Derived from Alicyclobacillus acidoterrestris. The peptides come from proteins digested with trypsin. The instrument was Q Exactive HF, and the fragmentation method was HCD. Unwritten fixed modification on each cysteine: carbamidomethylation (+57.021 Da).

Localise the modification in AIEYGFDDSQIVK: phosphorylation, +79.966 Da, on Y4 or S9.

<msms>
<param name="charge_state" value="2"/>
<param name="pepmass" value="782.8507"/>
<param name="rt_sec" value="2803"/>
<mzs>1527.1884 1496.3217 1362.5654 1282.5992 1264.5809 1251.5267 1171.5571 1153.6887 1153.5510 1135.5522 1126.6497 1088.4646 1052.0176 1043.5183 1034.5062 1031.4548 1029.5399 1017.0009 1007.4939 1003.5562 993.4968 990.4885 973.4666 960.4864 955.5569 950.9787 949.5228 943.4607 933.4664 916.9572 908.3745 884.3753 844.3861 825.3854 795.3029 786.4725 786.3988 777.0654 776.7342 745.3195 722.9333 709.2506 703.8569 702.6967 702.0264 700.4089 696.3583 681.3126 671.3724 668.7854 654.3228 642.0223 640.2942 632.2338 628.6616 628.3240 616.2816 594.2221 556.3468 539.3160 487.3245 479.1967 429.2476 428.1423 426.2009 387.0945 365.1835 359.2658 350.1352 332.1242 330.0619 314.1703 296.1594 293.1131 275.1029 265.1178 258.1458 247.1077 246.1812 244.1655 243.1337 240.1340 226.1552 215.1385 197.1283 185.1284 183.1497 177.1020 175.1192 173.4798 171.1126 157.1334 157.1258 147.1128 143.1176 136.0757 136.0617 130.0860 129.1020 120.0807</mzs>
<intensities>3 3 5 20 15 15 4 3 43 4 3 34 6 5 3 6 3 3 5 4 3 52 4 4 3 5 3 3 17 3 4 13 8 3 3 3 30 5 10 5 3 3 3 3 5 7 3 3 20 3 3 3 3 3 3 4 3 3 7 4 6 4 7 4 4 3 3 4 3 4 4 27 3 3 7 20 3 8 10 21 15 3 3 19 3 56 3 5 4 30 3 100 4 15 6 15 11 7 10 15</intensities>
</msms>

AIEYGFDDS(ph)QIVK, modified at S9. S9 accounts for y5 at 654.3228, y7 at 884.3753 and y9 at 1088.4646, which Y4 cannot do.

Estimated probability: 99%
Explained peaks:
  120.0807 Imm-F
  129.1020 y1-H2O
  130.0860 y1-NH3
  136.0757 Imm-Y
  147.1128 y1
  157.1334 a2
  185.1284 b2
  215.1385 internal IE-CO
  243.1337 internal IE
  246.1812 y2
  265.1178 internal EY-CO
  275.1029 internal EY-H2O
  293.1131 internal EY
  296.1594 b3-H2O
  314.1703 b3
  332.1242 internal EYG-H2O
  350.1352 internal EYG
  359.2658 y3
  487.3245 y4
  556.3468 y5-H3PO4
  654.3228 y5
  671.3724 y6-H3PO4
  786.3988 y7-H3PO4
  884.3753 y7
  933.4664 y8-H3PO4
  990.4885 y9-H3PO4
  1088.4646 y9
  1153.5510 y10-H3PO4
  1251.5267 y10
  1282.5992 y11-H3PO4
  1362.5654 y11-H2O